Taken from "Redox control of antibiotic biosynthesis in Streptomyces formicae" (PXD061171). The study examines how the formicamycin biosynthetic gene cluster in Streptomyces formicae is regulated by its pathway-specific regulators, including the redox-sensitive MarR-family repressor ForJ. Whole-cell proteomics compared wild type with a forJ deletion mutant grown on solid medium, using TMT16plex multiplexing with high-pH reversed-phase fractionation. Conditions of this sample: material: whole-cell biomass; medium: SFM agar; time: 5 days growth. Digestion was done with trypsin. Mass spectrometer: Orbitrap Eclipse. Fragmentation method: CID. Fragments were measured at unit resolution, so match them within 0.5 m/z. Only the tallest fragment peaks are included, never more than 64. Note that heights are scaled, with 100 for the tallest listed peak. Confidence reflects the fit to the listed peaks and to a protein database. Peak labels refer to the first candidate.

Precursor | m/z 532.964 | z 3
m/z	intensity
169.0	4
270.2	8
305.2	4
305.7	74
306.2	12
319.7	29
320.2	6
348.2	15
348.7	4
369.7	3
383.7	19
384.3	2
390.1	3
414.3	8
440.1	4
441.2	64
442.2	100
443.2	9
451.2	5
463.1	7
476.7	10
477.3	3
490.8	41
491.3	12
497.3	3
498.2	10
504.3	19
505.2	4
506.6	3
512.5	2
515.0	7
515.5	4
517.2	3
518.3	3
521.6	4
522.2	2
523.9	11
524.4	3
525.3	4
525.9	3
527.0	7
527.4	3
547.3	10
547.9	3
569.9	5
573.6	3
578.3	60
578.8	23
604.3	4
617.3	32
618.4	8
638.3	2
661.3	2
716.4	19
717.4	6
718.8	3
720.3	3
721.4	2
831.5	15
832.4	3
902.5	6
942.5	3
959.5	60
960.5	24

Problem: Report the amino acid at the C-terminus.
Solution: R (arginine).

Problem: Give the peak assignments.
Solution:
* 270.2 = b2 2+
* 319.7 = b3 2+
* 348.2 = b4 2+
* 383.7 = b5 2+
* 414.3 = a1
* 441.2 = b6 2+
* 442.2 = b1
* 443.2 = b1 iso1
* 490.8 = b7 2+
* 504.3 = y4
* 505.2 = y4 iso1
* 547.3 = b8 2+
* 578.3 = y11 2+
* 604.3 = b9 2+
* 617.3 = y5
* 618.4 = y5 iso1
* 638.3 = b3
* 661.3 = b10 2+
* 716.4 = y6
* 717.4 = y6 iso1
* 831.5 = y7
* 832.4 = y7 iso1
* 902.5 = y8
* 959.5 = y9
* 960.5 = y9 iso1

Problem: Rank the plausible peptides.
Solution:
1. (+304.21)-HPVGADVLNNTR, 0.99

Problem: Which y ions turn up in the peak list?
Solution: y4, y5, y6, y7, y8, y9 and y11.

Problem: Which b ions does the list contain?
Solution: b1, b2, b3, b4, b5, b6, b7, b8, b9 and b10.

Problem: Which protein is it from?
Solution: Rifampin monooxygenase (KY5_0184, A0A291Q0U3), residues 325 to 336.